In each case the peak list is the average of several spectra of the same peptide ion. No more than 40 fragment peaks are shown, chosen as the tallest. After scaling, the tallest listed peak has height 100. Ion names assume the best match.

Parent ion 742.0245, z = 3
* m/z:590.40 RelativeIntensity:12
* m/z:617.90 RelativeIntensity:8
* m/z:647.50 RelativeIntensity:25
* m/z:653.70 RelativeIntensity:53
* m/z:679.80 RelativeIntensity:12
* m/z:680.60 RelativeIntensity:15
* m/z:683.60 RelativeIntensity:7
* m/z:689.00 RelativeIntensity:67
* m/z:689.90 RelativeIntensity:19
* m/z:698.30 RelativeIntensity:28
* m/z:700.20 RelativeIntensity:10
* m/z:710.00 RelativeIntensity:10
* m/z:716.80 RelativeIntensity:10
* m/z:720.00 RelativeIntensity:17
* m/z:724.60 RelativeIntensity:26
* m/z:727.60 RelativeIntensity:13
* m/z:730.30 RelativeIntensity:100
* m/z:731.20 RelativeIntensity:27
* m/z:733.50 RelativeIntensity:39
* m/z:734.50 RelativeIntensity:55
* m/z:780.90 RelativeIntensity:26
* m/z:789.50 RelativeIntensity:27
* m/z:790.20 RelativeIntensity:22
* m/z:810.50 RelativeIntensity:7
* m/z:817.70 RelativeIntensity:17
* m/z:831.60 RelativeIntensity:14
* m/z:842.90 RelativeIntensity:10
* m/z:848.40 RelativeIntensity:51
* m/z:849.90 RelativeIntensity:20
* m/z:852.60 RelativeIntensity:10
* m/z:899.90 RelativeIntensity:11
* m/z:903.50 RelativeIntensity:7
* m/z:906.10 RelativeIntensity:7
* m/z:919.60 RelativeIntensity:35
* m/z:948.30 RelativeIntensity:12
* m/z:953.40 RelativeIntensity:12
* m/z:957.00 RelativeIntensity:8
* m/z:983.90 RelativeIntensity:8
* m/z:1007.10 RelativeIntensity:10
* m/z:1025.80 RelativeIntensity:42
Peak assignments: 590.40 [y5]; 647.50 [y6]; 734.50 [y7]; 848.40 [y8]; 919.60 [y9]; 957.00 [y19++]; 617.90 [b12++]; 653.70 [b13++]; 689.00 [b14++]; 789.50 [b16++]; 1025.80 [b21++]; 852.60 [b18-H2O++]
Rank 1: DPVVEPTHSASNAANSGSNTIR (0.90)
Modified residues: none
Chemical formula: C90H146N30O36
Calculated monoisotopic mass: 2223.0516 Da
Organism: Schizosaccharomyces pombe
Order not fixed by the main ion series: D1-V3, V4-N12, S18-I21

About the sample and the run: organism=Schizosaccharomyces pombe. MS/MS fragmentation: CID. MS2 resolution: low (0.5 m/z tolerance).